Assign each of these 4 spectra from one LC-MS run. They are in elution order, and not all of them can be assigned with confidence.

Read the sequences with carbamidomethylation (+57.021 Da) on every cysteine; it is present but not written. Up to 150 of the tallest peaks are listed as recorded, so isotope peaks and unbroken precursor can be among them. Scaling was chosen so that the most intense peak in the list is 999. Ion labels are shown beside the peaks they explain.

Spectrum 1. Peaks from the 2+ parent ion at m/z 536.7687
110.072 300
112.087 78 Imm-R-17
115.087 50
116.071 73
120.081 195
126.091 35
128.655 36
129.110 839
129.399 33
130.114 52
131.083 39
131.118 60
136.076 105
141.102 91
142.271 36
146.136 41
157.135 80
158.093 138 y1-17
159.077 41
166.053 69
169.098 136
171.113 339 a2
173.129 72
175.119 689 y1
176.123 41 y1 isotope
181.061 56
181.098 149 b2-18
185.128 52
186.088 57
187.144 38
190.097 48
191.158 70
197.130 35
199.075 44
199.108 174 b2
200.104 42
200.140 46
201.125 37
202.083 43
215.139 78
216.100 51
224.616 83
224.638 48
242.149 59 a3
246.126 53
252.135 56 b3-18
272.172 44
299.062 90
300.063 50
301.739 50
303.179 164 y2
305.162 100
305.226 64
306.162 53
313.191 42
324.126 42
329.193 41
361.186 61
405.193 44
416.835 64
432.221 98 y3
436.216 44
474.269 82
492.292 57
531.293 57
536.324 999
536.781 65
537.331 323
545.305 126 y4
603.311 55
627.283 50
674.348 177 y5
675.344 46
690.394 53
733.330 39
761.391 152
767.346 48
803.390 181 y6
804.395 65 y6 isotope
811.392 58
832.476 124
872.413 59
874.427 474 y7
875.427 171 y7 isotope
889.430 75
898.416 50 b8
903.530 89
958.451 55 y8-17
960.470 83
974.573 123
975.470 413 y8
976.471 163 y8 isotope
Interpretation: PTAEELEQR
Certainty: almost certain

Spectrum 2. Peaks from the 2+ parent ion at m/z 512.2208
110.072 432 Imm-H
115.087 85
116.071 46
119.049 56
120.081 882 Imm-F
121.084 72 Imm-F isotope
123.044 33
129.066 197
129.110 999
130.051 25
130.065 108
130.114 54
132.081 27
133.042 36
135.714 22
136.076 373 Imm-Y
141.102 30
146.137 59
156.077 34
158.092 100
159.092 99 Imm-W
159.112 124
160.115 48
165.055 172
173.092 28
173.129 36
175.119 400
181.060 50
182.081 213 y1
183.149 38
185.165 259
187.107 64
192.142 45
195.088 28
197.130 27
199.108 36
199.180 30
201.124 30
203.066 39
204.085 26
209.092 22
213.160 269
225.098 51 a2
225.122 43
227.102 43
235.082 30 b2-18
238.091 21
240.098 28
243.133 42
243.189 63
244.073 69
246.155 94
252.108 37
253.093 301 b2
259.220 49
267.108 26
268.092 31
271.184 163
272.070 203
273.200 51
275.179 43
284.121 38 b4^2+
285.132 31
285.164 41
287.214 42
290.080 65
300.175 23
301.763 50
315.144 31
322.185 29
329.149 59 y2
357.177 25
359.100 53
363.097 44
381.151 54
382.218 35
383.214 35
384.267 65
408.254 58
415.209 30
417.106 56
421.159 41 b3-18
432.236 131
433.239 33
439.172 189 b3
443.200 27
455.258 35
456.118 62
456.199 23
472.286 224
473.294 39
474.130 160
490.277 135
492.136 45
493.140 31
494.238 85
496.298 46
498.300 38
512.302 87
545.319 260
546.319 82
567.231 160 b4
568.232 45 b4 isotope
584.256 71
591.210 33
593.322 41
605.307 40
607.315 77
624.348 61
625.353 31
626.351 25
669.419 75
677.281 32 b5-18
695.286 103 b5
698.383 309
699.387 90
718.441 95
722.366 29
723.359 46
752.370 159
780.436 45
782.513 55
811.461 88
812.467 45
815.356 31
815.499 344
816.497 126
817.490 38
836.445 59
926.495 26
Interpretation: DHWQQFY
Certainty: less likely

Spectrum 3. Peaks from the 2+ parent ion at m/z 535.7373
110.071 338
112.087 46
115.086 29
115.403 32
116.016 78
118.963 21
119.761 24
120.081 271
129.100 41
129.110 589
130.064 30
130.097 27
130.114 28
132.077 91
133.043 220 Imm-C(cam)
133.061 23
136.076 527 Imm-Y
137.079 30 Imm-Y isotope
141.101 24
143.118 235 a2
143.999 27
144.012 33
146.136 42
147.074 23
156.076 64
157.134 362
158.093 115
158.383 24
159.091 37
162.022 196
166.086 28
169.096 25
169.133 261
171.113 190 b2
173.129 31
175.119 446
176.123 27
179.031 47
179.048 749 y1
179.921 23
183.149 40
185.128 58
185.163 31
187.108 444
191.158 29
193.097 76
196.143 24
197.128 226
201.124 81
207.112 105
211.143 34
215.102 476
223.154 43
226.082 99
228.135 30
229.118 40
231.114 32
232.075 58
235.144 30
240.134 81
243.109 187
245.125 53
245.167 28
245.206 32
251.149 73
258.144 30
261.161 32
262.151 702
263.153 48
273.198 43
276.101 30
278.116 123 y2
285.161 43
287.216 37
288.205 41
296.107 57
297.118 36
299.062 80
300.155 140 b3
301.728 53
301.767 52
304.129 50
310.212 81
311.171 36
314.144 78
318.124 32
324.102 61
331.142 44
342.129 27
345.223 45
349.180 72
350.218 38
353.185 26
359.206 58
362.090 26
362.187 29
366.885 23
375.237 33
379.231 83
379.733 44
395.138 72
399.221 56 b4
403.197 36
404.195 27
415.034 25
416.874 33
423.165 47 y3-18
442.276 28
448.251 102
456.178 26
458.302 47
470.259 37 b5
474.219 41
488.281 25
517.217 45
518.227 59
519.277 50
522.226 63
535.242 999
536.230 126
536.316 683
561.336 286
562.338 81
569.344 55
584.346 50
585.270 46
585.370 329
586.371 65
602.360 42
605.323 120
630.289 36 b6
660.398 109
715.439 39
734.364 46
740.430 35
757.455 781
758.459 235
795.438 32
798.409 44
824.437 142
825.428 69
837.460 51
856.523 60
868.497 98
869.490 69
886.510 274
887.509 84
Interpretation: AVEVACYVC
Certainty: highly likely

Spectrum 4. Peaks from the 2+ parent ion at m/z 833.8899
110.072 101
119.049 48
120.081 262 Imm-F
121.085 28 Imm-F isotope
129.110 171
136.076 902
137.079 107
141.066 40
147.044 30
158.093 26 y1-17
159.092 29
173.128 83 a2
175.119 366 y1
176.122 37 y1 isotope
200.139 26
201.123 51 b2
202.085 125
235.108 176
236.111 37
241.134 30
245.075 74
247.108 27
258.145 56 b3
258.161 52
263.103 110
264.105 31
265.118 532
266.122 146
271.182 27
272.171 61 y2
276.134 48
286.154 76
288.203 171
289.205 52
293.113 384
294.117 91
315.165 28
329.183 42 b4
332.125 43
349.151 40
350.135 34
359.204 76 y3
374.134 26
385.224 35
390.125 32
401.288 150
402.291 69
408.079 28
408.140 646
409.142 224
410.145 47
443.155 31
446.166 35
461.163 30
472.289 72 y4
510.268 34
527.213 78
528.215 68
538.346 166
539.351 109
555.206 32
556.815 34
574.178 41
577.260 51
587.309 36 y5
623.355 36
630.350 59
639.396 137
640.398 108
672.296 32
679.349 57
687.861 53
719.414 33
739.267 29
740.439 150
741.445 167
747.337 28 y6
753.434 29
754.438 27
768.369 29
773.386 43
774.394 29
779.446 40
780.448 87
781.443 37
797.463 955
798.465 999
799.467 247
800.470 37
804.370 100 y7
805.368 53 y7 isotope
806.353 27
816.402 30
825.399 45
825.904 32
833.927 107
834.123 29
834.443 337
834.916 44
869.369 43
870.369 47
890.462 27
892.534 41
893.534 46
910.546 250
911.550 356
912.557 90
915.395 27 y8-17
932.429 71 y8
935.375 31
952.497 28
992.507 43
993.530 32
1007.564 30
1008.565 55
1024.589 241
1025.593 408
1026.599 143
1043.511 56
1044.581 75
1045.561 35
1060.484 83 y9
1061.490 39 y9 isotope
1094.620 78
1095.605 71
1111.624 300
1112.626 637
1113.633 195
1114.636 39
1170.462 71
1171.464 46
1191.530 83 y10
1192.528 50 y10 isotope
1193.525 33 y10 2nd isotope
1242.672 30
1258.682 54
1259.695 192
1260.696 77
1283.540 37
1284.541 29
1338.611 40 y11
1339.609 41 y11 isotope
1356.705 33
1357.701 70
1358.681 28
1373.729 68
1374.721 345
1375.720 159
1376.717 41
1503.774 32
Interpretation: SLGAFMQQGCDISPR
Certainty: highly likely

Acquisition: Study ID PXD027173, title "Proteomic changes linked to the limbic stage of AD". The origin of the sample is Homo sapiens. Postmortem brain regions affected in the limbic stage of Alzheimer's disease (Braak III-IV) were compared with control brains by global proteomics, acetylation stoichiometry and phosphoproteomics. The regions are total hippocampus, CA1, entorhinal cortex and perirhinal cortex. Only 7 runs are deposited here, all from Alzheimer's disease tissue, mostly phosphoproteome runs. Conditions of this sample: material: brain tissue, entorhinal cortex; clinical group: Alzheimer's disease (Braak stage III-IV); extract: NAS-d3 chemical acetylation, unenriched peptides (global proteome and acetylome). Proteins were subjected to digestion with trypsin. Spectra from Q Exactive HF, fragmentation method HCD.